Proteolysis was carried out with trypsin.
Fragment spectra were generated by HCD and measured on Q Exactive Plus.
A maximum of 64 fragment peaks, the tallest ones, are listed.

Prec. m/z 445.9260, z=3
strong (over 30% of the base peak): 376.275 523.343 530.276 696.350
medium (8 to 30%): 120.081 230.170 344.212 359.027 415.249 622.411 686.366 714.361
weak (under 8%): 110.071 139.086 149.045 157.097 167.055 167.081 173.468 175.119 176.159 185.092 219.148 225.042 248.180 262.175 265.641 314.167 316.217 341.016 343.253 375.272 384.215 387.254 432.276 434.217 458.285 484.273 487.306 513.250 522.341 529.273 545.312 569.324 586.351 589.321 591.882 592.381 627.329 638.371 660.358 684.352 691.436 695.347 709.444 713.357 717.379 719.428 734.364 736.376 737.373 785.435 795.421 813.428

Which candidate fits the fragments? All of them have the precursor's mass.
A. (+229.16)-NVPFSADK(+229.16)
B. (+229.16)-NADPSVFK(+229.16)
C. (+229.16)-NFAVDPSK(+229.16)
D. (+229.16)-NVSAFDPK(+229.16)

B = (+229.16)-NADPSVFK(+229.16).

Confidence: 99%
Annotated peaks: 376.275: y1, 523.343: y2, 262.175: y2 2+, 622.411: y3, 709.444: y4, 344.212: b1, 415.249: b2, 530.276: b3, 627.329: b4, 714.361: b5, 813.428: b6, 691.436: y4-H2O, 513.250: b3-NH3, 696.350: b5-H2O, 795.421: b6-H2O, 316.217: a1, 387.254: a2, 686.366: a5, 785.435: a6, 157.097: internal PS-CO, 167.081: internal PS-H2O, 185.092: internal PS, 120.081: immonium F, 230.170: cleaved tag